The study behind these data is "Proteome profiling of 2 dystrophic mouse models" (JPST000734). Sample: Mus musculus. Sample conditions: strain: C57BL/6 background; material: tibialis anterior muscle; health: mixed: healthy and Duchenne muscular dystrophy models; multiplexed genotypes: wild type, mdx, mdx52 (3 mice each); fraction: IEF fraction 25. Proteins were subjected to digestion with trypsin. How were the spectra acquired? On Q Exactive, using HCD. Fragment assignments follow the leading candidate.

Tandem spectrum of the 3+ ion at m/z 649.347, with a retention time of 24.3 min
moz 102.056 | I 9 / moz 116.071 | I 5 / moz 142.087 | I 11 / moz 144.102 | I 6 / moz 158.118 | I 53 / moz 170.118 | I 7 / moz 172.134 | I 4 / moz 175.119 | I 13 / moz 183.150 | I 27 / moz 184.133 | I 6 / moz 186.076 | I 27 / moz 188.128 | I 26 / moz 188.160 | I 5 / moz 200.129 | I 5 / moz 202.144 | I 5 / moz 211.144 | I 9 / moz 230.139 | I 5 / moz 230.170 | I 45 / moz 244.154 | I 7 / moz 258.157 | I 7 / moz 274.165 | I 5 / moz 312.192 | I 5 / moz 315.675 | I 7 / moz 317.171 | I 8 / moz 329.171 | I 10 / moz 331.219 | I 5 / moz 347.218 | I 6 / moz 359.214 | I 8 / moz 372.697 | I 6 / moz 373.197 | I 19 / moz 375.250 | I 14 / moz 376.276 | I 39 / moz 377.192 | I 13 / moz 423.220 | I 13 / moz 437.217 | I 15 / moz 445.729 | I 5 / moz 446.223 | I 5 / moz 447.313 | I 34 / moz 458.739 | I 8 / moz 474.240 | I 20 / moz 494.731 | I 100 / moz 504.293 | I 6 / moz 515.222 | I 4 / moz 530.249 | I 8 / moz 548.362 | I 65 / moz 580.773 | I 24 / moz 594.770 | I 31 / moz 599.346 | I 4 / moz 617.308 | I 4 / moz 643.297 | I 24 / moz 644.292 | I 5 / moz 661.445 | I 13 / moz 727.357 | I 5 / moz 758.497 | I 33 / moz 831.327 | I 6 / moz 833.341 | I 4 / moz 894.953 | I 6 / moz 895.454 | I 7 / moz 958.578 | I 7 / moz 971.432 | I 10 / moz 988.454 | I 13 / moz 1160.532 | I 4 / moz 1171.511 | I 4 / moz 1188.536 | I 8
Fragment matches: 376.276 y1, 447.313 y2, 548.362 y3, 661.445 y4, 758.497 y5, 958.578 y7, 359.214 b1, 474.240 b2, 315.675 b3++, 372.697 b4++, 437.217 b5++, 988.454 b6, 494.731 b6++, 530.249 b7++, 1188.536 b8, 594.770 b8++, 643.297 b9++, 727.357 b4-NH3, 971.432 b6-NH3, 1171.511 b8-NH3, 1160.532 a8, 183.150 internal PI-CO, 211.144 internal PI, 312.192 internal PIT, 515.222 internal DRNE, 102.056 imm. E, 230.170 cleaved tag
Peptide: (tmt)-EDRNEDAEPITAK(tmt)
Probability correct: 99%
Mods: a TMT 6/10/11-plex tag on the N-terminus and a TMT 6/10/11-plex tag on K13
Theoretical neutral mass: 1945.0158 Da
Matched intensity: 60%
Bonds covered: 12 of 12
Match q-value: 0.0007
Protein match: Protein enabled homolog (Enah, Q03173)
Stretches of unproven order: none